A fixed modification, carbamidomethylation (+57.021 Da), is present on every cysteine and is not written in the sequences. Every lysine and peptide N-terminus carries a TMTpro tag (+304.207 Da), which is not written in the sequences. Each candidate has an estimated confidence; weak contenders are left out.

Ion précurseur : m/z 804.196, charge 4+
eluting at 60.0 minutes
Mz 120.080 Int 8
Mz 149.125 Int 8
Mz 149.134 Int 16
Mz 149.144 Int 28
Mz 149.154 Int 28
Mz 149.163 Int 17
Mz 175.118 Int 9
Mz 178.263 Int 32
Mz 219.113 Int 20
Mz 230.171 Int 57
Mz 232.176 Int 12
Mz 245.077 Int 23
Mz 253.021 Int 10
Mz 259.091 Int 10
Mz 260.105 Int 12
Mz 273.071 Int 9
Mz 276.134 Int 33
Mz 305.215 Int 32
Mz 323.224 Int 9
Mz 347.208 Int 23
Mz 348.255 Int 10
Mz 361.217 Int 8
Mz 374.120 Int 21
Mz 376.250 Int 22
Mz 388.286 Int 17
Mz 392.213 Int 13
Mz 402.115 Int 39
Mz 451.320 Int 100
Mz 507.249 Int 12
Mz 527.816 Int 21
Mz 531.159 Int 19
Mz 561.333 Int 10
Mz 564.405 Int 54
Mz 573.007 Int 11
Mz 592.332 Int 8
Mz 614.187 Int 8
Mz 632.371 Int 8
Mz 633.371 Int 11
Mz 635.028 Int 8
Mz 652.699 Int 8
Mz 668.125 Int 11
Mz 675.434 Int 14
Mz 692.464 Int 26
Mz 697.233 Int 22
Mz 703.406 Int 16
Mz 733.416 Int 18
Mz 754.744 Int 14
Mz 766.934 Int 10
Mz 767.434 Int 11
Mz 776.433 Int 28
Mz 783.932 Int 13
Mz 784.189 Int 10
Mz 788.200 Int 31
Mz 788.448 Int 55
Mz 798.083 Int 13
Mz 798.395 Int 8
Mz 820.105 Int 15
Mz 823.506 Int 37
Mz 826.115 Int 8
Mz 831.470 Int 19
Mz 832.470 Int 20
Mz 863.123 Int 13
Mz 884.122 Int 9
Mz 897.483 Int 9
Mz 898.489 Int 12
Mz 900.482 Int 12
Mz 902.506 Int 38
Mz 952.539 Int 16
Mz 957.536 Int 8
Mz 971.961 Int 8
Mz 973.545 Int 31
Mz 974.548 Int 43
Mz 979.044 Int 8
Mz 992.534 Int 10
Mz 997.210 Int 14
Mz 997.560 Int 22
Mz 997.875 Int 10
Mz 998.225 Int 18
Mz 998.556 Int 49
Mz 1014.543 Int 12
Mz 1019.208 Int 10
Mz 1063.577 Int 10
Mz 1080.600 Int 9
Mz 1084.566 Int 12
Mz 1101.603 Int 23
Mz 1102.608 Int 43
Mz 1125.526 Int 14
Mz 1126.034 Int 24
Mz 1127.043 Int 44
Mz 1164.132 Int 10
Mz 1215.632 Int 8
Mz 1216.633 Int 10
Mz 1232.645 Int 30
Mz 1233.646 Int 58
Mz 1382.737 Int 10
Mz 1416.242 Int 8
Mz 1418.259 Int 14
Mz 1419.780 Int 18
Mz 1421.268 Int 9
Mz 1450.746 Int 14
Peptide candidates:
1. AMKDEEKM(ox)ELQEMQLK [98%]
Calculated monoisotopic mass: 3212.7601 Da
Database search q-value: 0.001
Protein: Tropomyosin beta chain (Tpm2, P58774)
Precursor neutral mass: 3212.755 Da
Stretches of unproven order: M2-D4, E6-L10
Annotated peaks:
ion	m/z
whole tag	305.22
a(1)	348.26
b(1)	376.25
y(1)	451.32
b(4)^2	527.82
y(2)	564.41
b(5)^2	592.33
y(3)-NH3	675.43
y(3)	692.46
b(11)^3	754.74
precursor-CH4SO^4	788.20
precursor-CH4SO^4 iso1	788.45
y(4)	823.51
b(14)^3	884.12
y(5)	952.54
y(6)-NH3	1063.58
y(6)	1080.60
y(15)^2	1419.78

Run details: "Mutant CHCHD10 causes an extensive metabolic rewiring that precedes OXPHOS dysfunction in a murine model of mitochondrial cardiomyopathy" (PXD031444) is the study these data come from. The sample was prepared from Mus musculus. Experimental condition: material: heart. Protease: trypsin. The spectra come from Orbitrap Fusion Lumos, and fragmentation was by HCD.